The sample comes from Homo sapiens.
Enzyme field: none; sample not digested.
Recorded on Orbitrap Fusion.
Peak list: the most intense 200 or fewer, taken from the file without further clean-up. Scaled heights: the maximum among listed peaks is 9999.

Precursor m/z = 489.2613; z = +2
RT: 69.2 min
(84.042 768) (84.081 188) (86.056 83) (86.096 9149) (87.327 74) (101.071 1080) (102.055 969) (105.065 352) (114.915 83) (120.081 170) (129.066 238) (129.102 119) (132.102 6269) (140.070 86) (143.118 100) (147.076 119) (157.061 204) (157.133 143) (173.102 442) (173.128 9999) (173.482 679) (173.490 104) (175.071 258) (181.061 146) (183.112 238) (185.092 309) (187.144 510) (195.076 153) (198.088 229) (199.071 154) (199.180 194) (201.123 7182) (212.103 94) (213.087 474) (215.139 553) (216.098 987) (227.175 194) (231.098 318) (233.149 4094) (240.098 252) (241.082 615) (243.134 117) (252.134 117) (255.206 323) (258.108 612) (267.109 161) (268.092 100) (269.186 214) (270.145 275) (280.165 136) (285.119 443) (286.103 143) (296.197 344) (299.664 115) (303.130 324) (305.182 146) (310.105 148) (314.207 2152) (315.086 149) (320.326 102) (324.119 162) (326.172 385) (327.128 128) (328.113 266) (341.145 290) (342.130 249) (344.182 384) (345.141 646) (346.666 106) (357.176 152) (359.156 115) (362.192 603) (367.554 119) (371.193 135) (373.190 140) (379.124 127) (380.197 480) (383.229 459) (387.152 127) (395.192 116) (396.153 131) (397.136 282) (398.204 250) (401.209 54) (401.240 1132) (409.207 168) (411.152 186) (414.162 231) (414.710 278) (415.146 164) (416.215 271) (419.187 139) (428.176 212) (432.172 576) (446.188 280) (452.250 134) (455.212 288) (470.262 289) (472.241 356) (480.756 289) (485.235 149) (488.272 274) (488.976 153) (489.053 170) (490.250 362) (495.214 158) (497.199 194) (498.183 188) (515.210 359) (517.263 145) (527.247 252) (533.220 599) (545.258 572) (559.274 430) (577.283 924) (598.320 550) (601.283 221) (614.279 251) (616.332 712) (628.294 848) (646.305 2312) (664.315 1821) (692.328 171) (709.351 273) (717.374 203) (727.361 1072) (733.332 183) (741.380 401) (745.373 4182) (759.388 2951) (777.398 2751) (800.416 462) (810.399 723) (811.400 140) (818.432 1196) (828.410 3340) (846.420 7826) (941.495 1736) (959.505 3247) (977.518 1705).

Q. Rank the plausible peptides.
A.
* SLLSSQETL 0.99

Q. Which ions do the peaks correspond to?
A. 86.096 imm(L/I), 101.071 imm(Q), 102.055 imm(E), 132.102 y1, 147.076 internal SS-CO, 157.061 internal SS-H2O, 173.128 a2, 175.071 internal SS, 183.112 b2-H2O, 198.088 internal SQ-H2O, 199.180 internal LL-CO, 201.123 b2, 213.087 internal ET-H2O, 215.139 y2-H2O, 216.098 internal SQ, 227.175 internal LL, 231.098 internal ET, 233.149 y2, 240.098 internal QE-H2O, 258.108 internal QE, 285.119 internal SSQ-H2O, 296.197 b3-H2O, 303.130 internal SSQ, 314.207 b3, 327.128 internal SQE-H2O, 341.145 internal QET-H2O, 344.182 y3-H2O, 345.141 internal SQE, 359.156 internal QET, 362.192 y3, 383.229 b4-H2O, 401.240 b4, 416.215 internal LSSQ, 432.172 internal SSQE, 446.188 internal SQET, 470.262 b5-H2O, 472.241 y4-H2O, 559.274 y5-H2O, 577.283 y5, 598.320 b6-H2O, 616.332 b6, 646.305 y6-H2O, 664.315 y6, 717.374 a7, 727.361 b7-H2O, 745.373 b7, 759.388 y7-H2O, 777.398 y7, 828.410 b8-H2O, 846.420 b8, 977.518 precursor

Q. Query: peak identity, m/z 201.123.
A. Ion b2 is the peak at m/z 201.123: the first 2 residues (SL), charge 1+.